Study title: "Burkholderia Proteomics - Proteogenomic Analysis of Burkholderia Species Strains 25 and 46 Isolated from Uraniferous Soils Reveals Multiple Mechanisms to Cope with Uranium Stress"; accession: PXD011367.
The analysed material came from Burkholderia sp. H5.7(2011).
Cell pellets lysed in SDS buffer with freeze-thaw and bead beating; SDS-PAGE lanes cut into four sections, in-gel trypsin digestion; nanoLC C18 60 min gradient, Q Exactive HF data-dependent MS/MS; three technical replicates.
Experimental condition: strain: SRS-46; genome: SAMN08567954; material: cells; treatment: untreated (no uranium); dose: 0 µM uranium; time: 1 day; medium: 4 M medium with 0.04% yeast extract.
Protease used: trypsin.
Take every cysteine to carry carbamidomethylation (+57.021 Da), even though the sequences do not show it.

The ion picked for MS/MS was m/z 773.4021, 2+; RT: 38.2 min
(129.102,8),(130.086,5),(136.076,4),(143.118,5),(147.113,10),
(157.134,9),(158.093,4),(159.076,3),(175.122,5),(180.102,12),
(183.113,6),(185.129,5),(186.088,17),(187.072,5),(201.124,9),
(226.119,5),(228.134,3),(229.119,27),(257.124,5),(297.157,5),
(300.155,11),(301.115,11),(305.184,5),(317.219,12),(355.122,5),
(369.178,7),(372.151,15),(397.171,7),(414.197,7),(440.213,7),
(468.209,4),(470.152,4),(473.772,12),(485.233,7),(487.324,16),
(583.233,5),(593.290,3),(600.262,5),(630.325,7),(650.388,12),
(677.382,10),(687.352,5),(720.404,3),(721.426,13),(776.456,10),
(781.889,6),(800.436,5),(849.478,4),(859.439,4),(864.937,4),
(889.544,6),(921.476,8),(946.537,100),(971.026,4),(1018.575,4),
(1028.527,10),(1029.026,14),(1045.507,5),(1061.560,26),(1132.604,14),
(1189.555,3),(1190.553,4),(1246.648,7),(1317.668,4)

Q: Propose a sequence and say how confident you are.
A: LDANADPQAYGIGIK, probability 99%

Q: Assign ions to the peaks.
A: 147.113 is y1 | 317.219 is y3 | 487.324 is y5 | 650.388 is y6 | 721.426 is y7 | 849.478 is y8 | 946.537 is y9 | 473.772 is y9++ | 1061.560 is y10 | 1132.604 is y11 | 1246.648 is y12 | 229.119 is b2 | 300.155 is b3 | 414.197 is b4 | 485.233 is b5 | 600.262 is b6 | 129.102 is y1-H2O | 130.086 is y1-NH3 | 397.171 is b4-NH3 | 468.209 is b5-NH3 | 583.233 is b6-NH3 | 201.124 is a2 | 158.093 is int AN-CO | 159.076 is int DA-CO | 186.088 is int AN | 187.072 is int DA | 226.119 is int PQ | 228.134 is int GIG | 257.124 is int ANA | 297.157 is int PQA | 301.115 is int DAN | 372.151 is int DANA | 630.325 is int PQAYGI | 136.076 is immonium Y
Likely interfering peptide: ALDNNELVTGTITGK, charge 2, m/z 773.41; its peaks: 185.129 is b2 | 305.184 is y3 | 677.382 is y7 | 776.456 is y8 | 1018.575 is y10